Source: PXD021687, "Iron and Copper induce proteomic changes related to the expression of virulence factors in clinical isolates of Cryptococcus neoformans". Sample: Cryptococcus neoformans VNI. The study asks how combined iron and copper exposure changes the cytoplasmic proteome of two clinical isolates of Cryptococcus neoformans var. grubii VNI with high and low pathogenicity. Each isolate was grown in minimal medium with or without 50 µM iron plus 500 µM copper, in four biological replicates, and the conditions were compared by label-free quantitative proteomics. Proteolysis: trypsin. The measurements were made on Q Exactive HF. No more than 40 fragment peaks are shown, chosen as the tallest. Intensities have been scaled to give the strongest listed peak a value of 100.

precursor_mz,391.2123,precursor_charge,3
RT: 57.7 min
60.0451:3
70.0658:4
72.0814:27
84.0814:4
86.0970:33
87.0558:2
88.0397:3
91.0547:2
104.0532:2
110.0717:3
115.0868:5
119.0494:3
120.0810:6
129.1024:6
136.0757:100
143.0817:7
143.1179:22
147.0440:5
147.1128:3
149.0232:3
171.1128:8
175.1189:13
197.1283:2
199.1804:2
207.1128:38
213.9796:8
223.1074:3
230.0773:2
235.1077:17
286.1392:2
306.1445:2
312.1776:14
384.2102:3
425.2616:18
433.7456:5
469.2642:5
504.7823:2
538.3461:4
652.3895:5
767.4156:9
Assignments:
| m/z | ion |
|---|---|
| 175.1189 | y1 +R |
| 312.1776 | y2 +H |
| 425.2616 | y3 +L |
| 538.3461 | y4 +L |
| 652.3895 | y5 +N |
| 767.4156 | y6 +D |
| 384.2102 | y6^2+ |
| 433.7456 | y7^2+ +V |
| 469.2642 | y8^2+ +A |
| 504.7823 | y9^2+ +A |
| 235.1077 | b2 +YA |
| 306.1445 | b3 +A |
| 207.1128 | a2 |
| 115.0868 | int AA-CO |
| 143.0817 | int AA |
| 143.1179 | int AV-CO |
| 171.1128 | int AV |
| 230.0773 | int DN |
| 286.1392 | int AVD |
| 72.0814 | imm V |
| 86.0970 | imm L/I |
| 87.0558 | imm N |
| 88.0397 | imm D |
| 110.0717 | imm H |
| 136.0757 | imm Y |
Call: YAAVDNLLHR, 0.99
Modifications: none; Precursor mass error: +0.4 ppm; Explained intensity: 86%; Cleavages seen: 9 of 9; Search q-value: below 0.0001; From protein: NEDD8-activating enzyme E1 catalytic subunit (CNAG_01692, J9VWZ4); Species: Cryptococcus neoformans